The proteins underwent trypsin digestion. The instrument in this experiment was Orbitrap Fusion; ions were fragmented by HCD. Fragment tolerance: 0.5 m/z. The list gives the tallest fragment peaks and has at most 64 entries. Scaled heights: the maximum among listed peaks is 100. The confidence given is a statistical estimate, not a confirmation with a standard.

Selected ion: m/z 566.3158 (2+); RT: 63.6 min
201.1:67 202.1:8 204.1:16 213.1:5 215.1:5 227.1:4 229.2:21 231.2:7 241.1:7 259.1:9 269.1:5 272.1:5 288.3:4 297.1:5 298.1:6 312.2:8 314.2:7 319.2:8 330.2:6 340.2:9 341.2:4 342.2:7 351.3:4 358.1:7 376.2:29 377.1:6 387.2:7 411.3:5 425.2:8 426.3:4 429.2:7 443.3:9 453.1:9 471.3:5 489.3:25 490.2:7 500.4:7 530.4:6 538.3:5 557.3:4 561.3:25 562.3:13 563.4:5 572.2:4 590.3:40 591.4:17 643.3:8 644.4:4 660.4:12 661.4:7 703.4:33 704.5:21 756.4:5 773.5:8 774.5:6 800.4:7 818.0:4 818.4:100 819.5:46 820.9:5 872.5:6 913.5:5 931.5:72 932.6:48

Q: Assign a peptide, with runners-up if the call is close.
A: SLIDLTLGDGK
Est. probability: 99%

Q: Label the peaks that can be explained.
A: b2+ 201.1; y2+ 204.1; b3+ 314.2; y3+ 319.2; y4-H2O+ 358.1; y4+ 376.2; y4+ isotope 377.1; b4-H2O+ 411.3; b4+ 429.2; y5-H2O+ 471.3; y5+ 489.3; y5+ isotope 490.2; y6-H2O+ 572.2; y6+ 590.3; y6+ isotope 591.4; b6+ 643.3; b6+ isotope 644.4; y7+ 703.4; b7+ 756.4; y8-H2O+ 800.4; y8+ 818.4; y8+ isotope 819.5; y9-H2O+ 913.5; y9+ 931.5; y9+ isotope 932.6

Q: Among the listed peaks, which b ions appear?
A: b2, b3, b4, b6 and b7.

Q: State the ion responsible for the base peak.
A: The peak at m/z 818.4 comes from y8+, that is, the last 8 residues (DLTLGDGK), charge 1+.